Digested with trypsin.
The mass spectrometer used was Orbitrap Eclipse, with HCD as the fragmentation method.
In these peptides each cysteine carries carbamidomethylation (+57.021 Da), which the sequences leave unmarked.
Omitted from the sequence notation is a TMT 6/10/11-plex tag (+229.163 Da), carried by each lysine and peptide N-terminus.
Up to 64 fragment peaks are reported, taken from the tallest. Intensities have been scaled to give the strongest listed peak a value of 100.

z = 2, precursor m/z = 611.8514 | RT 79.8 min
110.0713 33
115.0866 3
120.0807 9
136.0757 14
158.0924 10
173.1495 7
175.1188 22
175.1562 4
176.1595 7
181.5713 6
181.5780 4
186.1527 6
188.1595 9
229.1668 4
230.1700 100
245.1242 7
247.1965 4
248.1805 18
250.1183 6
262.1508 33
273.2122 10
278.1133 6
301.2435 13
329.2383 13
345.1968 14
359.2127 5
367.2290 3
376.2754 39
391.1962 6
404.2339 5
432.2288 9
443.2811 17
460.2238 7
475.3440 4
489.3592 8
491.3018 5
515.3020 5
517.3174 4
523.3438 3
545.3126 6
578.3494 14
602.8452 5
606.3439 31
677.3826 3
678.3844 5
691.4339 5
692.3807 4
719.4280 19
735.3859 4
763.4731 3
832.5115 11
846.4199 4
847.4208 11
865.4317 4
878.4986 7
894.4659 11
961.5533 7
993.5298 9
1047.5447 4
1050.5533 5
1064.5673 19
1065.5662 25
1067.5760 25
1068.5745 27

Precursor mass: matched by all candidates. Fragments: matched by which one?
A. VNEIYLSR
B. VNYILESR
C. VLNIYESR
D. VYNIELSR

B.

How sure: 0.99
Identified fragments: [(136.08, "imm Y"), (158.09, "y1-NH3"), (175.12, "y1"), (230.17, "cleaved tag"), (245.12, "y2-NH3"), (262.15, "y2"), (301.24, "a1"), (329.24, "b1"), (391.20, "y3"), (443.28, "b2"), (578.35, "a3"), (602.85, "p-H2O++"), (606.34, "b3"), (691.43, "a4"), (719.43, "b4"), (832.51, "b5"), (894.47, "y7"), (961.55, "b6")]